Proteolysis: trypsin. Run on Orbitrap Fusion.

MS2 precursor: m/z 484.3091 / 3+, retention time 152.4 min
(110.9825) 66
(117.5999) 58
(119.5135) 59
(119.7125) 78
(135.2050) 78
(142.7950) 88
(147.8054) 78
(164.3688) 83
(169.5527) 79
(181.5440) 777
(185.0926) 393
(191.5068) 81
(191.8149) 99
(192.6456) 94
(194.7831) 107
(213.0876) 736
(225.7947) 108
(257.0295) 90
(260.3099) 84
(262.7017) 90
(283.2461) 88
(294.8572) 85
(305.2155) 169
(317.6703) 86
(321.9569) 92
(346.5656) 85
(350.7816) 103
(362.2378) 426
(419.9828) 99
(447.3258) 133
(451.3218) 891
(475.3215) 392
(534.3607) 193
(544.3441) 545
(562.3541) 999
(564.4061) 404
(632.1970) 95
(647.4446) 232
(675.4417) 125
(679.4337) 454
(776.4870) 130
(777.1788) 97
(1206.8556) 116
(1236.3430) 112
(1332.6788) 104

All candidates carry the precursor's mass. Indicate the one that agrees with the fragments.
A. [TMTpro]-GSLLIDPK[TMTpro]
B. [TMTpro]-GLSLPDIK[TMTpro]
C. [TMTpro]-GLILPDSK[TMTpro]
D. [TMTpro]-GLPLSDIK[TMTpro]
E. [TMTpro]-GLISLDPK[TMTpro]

Answer: B
The matched b and y ions number 5 for A, 8 for B, 3 for C, 5 for D and 5 for E.

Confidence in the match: high
Matched peaks:
185.0926	int(PD-CO)
213.0876	int(PD)
305.2155	intact tag
362.2378	b1
447.3258	a2
451.3218	y1
475.3215	b2
534.3607	a3
544.3441	b3-H2O
562.3541	b3
564.4061	y2
647.4446	a4
675.4417	b4
679.4337	y3
776.4870	y4